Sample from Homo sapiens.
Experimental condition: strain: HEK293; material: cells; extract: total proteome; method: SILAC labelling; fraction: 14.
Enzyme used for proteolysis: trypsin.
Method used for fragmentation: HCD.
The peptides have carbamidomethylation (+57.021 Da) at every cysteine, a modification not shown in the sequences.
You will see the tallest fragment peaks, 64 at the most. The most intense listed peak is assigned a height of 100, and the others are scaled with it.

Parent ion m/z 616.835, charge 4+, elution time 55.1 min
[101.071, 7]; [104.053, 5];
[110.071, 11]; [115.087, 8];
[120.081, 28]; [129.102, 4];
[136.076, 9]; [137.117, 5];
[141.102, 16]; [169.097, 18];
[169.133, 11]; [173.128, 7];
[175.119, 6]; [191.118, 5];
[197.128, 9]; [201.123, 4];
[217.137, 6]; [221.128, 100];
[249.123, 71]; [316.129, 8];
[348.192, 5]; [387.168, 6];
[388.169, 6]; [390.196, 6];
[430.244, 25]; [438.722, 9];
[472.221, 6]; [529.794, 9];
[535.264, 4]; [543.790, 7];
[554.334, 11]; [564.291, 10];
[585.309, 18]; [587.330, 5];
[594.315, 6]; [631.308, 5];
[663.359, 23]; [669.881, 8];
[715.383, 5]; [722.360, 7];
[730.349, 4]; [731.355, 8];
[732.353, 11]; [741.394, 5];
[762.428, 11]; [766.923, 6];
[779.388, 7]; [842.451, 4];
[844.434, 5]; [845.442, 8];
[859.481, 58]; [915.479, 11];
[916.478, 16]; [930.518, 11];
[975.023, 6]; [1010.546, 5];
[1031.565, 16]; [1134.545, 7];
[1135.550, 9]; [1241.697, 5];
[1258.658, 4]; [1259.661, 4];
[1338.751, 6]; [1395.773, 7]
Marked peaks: 104.05 (immonium M); 110.07 (immonium H); 120.08 (immonium F); 129.10 (y1-H2O); 141.10 (internal PA-CO); 169.10 (internal PA); 169.13 (internal VP-CO); 197.13 (internal VP); 221.13 (a2); 249.12 (b2); 348.19 (b3); 430.24 (y7++); 472.22 (internal PAMTA); 564.29 (y4); 585.31 (internal PAMTAI); 663.36 (y5); 669.88 (y12++); 762.43 (y6); 766.92 (y14++); 842.45 (y7-NH3); 859.48 (y7); 930.52 (y8); 975.02 (y18++); 1010.55 (y19++); 1031.57 (y9); 1241.70 (y11); 1338.75 (y12); 1395.77 (y13)
Possible sequences:
- TFVPAMTAIHGPPITAPVVCTRK | very strong, 99%
Mods: only the fixed ones
Calculated monoisotopic mass: 2463.3130 Da
Observed mass: 2463.311 Da